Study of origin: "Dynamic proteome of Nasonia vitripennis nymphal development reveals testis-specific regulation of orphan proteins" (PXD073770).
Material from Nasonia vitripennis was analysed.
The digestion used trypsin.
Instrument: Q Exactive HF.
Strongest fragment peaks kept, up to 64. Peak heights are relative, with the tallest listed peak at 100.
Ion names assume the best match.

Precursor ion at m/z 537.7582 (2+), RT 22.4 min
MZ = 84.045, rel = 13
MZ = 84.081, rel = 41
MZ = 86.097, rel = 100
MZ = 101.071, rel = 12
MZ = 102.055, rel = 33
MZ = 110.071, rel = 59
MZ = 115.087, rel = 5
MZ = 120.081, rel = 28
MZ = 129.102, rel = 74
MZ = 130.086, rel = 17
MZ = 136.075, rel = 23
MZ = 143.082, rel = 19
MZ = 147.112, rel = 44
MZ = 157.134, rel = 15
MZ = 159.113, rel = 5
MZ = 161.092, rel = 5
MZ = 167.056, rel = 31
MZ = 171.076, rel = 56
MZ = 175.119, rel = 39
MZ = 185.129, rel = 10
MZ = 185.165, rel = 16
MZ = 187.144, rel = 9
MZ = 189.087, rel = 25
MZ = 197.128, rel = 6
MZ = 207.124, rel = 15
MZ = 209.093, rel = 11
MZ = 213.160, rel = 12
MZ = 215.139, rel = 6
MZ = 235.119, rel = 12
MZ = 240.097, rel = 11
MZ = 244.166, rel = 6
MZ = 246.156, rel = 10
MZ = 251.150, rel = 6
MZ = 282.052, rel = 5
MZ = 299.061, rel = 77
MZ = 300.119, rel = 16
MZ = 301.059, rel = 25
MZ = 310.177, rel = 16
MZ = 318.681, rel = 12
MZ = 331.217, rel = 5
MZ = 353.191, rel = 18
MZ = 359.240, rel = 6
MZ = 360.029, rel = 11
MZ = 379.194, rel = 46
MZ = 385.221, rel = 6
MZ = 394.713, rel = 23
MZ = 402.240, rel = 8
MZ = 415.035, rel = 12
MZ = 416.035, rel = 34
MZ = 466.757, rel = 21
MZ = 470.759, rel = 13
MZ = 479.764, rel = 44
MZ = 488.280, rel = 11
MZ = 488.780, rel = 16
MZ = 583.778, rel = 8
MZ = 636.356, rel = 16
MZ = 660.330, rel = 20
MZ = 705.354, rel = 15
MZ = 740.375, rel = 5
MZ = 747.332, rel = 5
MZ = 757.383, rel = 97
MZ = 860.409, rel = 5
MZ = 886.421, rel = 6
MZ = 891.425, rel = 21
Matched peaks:
m/z 86.097: L/I immonium
m/z 757.383: y(7)
m/z 171.076: b(2)-H2O
m/z 379.194: y(7) 2+
m/z 175.119: y(1)
m/z 102.055: E immonium
m/z 189.087: b(2)
m/z 660.330: y(6)
m/z 300.119: b(3)-H2O
m/z 84.045: E-H2O immonium
m/z 488.280: y(4)
m/z 246.156: y(2)
m/z 359.240: y(3)
m/z 886.421: y(8)
m/z 161.092: a(2)
Best candidate: STEPGDEIAR, 99%
Precursor error: +2.7 ppm; Share of listed intensity explained: 35%; Cleavages seen: 7 of 9; Source protein: Nuclear pore protein (100123536, A0A7M7G7Q7); Organism: Nasonia vitripennis; Measured neutral mass: 1073.502 Da; Order taken from the database: S1-T2, G5-D6